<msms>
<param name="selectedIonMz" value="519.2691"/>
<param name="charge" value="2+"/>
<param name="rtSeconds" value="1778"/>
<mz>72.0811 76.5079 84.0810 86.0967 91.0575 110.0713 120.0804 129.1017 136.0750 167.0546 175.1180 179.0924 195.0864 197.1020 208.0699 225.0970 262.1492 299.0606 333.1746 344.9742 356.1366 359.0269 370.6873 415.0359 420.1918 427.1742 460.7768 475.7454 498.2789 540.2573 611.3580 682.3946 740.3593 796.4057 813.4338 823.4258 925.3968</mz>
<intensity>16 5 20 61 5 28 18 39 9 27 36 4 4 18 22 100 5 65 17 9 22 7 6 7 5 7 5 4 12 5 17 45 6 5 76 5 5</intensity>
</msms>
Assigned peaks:
72.0811  imm V
86.0967  imm L/I
110.0713  imm H
175.1180  y1
197.1020  a2
225.0970  b2
262.1492  y2
356.1366  b3
427.1742  b4
475.7454  y8++
498.2789  y4
540.2573  b5
611.3580  y5
682.3946  y6
796.4057  y7-NH3
813.4338  y7
Candidate: SHMALVHSR
Conf.: 0.99
Formula: C43H72N16O12S
Calculated monoisotopic mass: 1036.5236 Da
Error: +0.0 ppm
Bonds covered: 7 of 8
Neutral mass: 1036.524 Da
Order not fixed by the main ion series: V6-H7

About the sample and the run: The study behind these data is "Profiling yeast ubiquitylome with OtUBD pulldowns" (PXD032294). Species of origin: Saccharomyces cerevisiae. The sample: material: whole cell lysate, affinity pulldown eluate; medium: YPD; time: mid-exponential phase. Proteins were subjected to digestion with trypsin. Instrument used: Q Exactive.